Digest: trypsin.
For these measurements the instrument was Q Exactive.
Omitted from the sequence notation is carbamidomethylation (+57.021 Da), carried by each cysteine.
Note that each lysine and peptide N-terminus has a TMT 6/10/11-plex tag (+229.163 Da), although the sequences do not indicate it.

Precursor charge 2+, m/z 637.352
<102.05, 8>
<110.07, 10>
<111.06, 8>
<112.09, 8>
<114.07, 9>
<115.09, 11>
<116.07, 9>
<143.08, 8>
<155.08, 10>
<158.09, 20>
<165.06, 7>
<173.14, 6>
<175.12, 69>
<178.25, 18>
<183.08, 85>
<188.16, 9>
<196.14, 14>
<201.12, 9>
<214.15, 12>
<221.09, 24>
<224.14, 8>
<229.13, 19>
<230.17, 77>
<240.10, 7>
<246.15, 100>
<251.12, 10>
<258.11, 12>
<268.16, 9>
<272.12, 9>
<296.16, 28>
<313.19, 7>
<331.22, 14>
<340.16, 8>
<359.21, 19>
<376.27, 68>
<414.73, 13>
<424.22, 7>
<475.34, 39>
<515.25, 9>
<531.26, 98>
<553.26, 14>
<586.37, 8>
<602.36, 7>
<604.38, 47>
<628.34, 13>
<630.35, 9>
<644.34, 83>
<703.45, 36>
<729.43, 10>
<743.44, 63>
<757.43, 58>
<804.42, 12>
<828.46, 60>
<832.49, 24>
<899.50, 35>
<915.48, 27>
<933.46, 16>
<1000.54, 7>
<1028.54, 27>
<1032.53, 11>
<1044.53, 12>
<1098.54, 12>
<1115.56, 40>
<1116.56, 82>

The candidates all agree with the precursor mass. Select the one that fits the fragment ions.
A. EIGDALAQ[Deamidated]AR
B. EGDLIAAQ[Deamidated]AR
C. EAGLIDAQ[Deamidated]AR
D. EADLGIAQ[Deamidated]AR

Answer: B (EGDLIAAQ[Deamidated]AR). In terms of matched b and y ions, the counts are 9 for A, 12 for B, 7 for C and 8 for D.

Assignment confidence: very strong
Peak annotations:
* 175.12 = y1
* 246.15 = y2
* 630.35 = y6
* 743.44 = y7
* 915.48 = y9
* 359.21 = b1
* 531.26 = b3
* 644.34 = b4
* 757.43 = b5
* 828.46 = b6
* 899.50 = b7
* 1028.54 = b8
* 158.09 = y1-NH3
* 229.13 = y2-NH3
* 331.22 = a1
* 729.43 = a5
* 1000.54 = a8
* 628.34 = prec-H2O++
* 272.12 = internal AAQ[Deamidated]
* 102.05 = imm E
* 112.09 = imm R-NH3
* 230.17 = tag ion